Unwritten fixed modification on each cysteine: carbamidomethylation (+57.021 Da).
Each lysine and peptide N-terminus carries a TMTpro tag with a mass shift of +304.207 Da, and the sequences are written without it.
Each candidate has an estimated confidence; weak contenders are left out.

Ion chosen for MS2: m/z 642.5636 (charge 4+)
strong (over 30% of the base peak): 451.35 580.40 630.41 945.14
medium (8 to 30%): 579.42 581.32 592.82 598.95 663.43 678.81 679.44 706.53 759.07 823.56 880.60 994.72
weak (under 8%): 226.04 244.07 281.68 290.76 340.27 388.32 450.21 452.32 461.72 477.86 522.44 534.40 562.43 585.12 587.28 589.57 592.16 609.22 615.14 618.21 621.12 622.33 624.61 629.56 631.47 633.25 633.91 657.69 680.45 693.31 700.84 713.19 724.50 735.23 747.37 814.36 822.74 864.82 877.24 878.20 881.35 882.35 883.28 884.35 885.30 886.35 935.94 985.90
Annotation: y2++ (290.76) | y3++ (340.27) | y1 (451.35) | y1 isotope (452.32) | b5++ (477.86) | b6++ (534.40) | y2-H2O (562.43) | b2-NH3 (579.42) | y2 (580.40) | y2 isotope (581.32) | b7++ (598.95) | b8++ (678.81) | y3 (679.44) | y3 isotope (680.45) | b9++ (759.07) | b10++ (823.56) | b11++ (880.60) | b12++ (945.14) | b13++ (994.72)
What it could be:
1. QYSDRLECCENEVEK 0.99
Mods: only the fixed ones | Calculated mass: 2566.2289 Da | Mass error: -1.4 ppm | Intensity explained: 66% | Backbone bonds with an ion: 10 of 14 | Taxon: Homo sapiens | Measured neutral mass: 2566.225 Da | Order not shown by the fragments: Q1-R5

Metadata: Organism(s): Homo sapiens. The sample: strain: HEK293T; material: cell lysate, soluble fraction after heating; treatment: thermal gradient 42-62 °C (PISA); fraction: 3. The proteins were cleaved with trypsin. The mass spectrometer used was Orbitrap Eclipse, with CID as the fragmentation method. Fragment m/z values are accurate only to about 0.5.